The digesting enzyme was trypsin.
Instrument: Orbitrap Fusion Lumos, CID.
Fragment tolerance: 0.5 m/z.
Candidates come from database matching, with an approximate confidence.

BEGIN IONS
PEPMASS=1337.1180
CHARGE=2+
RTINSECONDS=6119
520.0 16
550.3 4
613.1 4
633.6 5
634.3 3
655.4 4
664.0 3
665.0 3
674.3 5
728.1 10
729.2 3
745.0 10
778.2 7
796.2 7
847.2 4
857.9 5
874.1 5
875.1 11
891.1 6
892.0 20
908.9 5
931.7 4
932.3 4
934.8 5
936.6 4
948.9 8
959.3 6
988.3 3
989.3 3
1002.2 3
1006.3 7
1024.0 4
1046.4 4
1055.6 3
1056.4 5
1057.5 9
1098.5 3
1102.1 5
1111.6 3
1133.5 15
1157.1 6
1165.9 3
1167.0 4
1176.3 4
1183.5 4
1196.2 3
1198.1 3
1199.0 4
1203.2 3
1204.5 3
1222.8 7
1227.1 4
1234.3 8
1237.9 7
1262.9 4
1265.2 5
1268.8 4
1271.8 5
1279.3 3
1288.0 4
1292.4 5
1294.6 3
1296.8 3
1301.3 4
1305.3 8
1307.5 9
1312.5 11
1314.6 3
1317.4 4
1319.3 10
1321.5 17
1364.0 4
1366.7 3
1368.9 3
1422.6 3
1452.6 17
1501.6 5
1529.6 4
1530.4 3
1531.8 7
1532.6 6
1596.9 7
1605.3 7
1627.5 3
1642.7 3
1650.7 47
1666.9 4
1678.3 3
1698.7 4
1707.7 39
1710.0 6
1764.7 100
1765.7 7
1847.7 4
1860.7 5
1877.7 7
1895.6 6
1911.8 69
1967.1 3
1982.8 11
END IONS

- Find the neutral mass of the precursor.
  Computed: 2672.221 Da. Method: (m/z − 1.00728) × 2.

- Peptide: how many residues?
  A total of 24 residues.

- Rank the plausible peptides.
  - NNNQYGAFGGPTMSTSSYYLYPLK 0.99

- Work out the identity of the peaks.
  y4+ at 520.0, y6+ at 796.2, y7+ at 959.3, y8+ at 1046.4, y9+ at 1133.5, y11+ at 1321.5, y12+ at 1452.6, y14+ at 1650.7, y15+ at 1707.7, y16+ at 1764.7, y17+ at 1911.8, y18+ at 1982.8, y21++ at 1165.9, b16+ at 1627.5, b18+ at 1877.7, b10-NH3+ at 1006.3, b18-NH3+ at 1860.7, y16+ M+1 at 1765.7

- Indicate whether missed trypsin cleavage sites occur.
  None present.

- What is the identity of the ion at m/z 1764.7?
  At m/z 1764.7 the ion is y16+, which denotes the last 16 residues (GGPTMSTSSYYLYPLK), charge 1+.

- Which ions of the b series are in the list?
  b16 and b18.